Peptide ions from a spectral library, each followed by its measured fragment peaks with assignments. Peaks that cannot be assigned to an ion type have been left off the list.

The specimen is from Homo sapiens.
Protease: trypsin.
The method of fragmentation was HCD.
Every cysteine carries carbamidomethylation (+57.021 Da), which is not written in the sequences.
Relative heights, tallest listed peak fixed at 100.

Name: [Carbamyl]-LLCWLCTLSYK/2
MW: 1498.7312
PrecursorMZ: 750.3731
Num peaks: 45
129.102 52 a1
130.086 7 y1-NH3
133.043 40 immonium C(cam)
136.076 2 immonium Y
147.113 21 y1
157.097 90 b1
159.092 13 immonium W
242.186 8 a2
246.127 9 LC-CO internal
270.181 49 b2
272.177 2 WL-CO internal
274.122 41 LC internal
292.166 1 y2-H2O
300.171 2 WL internal
310.176 21 y2
319.122 19 CW-CO internal
347.117 18 CW internal
357.161 2 LCT-H2O internal
375.171 3 LCT internal
397.208 57 y3
402.215 2 a3
430.212 33 b3
460.201 23 LCW internal
510.292 12 y4
527.262 3 y8-NH3^2
535.769 4 y8^2
573.286 6 LCWL internal
588.297 3 a4
606.781 8 y9-H2O^2
611.340 22 y5
615.785 36 y9^2
616.289 40 b4
620.230 2 CWLC internal
672.329 8 y10^2
729.374 15 b5
753.361 3 y6-H2O
754.350 3 y6-NH3
771.370 86 y6
884.454 88 y7
1052.523 3 y8-H2O
1070.533 100 y8
1212.551 1 y9-H2O
1213.547 3 y9-NH3
1230.564 70 y9
1343.649 18 y10
Probability: 99%

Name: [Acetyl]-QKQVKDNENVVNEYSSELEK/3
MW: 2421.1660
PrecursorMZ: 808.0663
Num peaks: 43
101.071 34 immonium Q
102.055 39 immonium E
129.102 72 y1-H2O
130.086 28 y1-NH3
136.076 100 immonium Y
143.081 31 a1
147.113 39 y1
171.076 20 b1
200.139 28 QV-CO internal
214.118 29 b3^2
215.139 26 EL-CO internal
216.098 13 NE-CO internal
226.082 21 NE-H2O internal
228.135 10 QV internal
243.135 26 EL internal
244.093 27 NE internal
258.146 17 y2-H2O
389.238 23 y3
407.158 11 NEY internal
442.227 11 ENVV internal
498.245 12 b8-NH3^2
506.757 28 b8^2
507.255 29 b8^2 isotope
554.769 23 b9-H2O^2
555.269 53 b9-NH3^2
563.777 68 b9^2
604.304 21 b10-H2O^2
604.800 58 b10-NH3^2
605.305 61 y5
613.314 49 b10^2
637.369 33 b5-NH3
692.346 57 y6
769.425 12 b6
855.410 73 y7
984.451 31 y8
1012.493 12 b8
1080.475 10 y9-H2O
1081.472 11 y9-NH3
1098.497 95 y9
1109.515 22 b9-NH3
1126.535 10 b9
1180.538 11 y10-NH3
1197.561 61 y10
Probability: 99%